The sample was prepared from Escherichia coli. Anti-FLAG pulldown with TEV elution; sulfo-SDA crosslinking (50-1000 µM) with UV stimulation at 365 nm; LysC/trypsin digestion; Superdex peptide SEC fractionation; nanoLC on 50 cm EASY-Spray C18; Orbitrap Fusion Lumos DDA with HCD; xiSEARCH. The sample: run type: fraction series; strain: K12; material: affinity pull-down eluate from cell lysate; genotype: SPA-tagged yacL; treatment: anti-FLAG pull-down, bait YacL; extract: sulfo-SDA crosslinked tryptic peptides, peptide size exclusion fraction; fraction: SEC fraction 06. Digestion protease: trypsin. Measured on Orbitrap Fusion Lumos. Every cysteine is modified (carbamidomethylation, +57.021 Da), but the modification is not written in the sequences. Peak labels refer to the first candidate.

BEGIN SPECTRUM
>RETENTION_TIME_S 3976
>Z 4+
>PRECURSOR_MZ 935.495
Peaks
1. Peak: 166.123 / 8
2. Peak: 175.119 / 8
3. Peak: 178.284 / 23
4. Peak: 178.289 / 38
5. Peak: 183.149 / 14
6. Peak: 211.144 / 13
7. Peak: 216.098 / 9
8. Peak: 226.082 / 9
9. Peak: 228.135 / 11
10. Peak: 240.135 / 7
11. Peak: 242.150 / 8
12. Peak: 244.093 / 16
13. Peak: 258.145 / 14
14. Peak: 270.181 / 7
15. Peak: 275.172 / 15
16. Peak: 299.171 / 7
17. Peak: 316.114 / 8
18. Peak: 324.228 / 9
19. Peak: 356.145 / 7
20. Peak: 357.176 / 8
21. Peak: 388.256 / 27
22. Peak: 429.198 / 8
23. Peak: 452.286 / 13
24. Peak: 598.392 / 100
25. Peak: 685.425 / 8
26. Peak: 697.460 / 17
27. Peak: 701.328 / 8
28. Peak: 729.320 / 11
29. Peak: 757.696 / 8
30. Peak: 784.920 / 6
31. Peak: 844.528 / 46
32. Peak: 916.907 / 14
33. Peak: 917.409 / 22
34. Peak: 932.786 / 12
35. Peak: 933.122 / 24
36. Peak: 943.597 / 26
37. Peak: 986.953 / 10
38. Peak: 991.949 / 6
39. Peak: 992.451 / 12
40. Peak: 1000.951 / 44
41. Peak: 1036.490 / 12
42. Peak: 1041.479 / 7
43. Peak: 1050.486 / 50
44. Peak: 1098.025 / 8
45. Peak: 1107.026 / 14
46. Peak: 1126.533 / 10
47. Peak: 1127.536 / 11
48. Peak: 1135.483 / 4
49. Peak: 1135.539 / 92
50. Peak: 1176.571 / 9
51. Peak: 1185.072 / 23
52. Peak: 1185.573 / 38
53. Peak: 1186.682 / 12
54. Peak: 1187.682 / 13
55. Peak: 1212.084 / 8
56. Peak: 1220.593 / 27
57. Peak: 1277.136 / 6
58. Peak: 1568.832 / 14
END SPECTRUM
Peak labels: internal PI-CO (183.149); internal PI (211.144); internal NE-CO (216.098); internal NE-H2O (226.082); internal LN (228.135); internal LQ (242.150); internal NE (244.093); y2-NH3 (258.145); internal VLG (270.181); y2 (275.172); internal ALN (299.171); b3 (316.114); internal PIL (324.228); internal LNE (357.176); y3 (388.256); b4 (429.198); internal PILQ (452.286); y5 (598.392); y6 (697.460); a6 (701.328); b6 (729.320); y7 (844.528); b16 2+ (916.907); b16 2+ isotope (917.409); b26 3+ (932.786); b26 3+ isotope (933.122); y8 (943.597); b18-H2O 2+ (991.949); b18-H2O 2+ isotope (992.451); b18 2+ (1000.951); b19-H2O 2+ (1041.479); b19 2+ (1050.486); b20-H2O 2+ (1098.025); b20 2+ (1107.026); b21-H2O 2+ (1126.533); b21 2+ (1135.539); b22 2+ (1185.072); b22 2+ isotope (1185.573); y10 (1186.682); y10 isotope (1187.682); b23-NH3 2+ (1212.084); b23 2+ (1220.593); b24 2+ (1277.136)
Assignment: EDAIYHSTYTGRPPDEPAVLGVALNEVFVPILQK
P(correct): 99%
PTMs: none; Elemental formula: C171H264N42O52; Theoretical neutral mass: 3737.9305 Da; Bond coverage: 17 of 33; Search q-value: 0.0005; Source protein: 3-octaprenyl-4-hydroxybenzoate carboxy-lyase (ubiD, P58194); Position in protein: 313-346; Precursor neutral mass: 3737.951 Da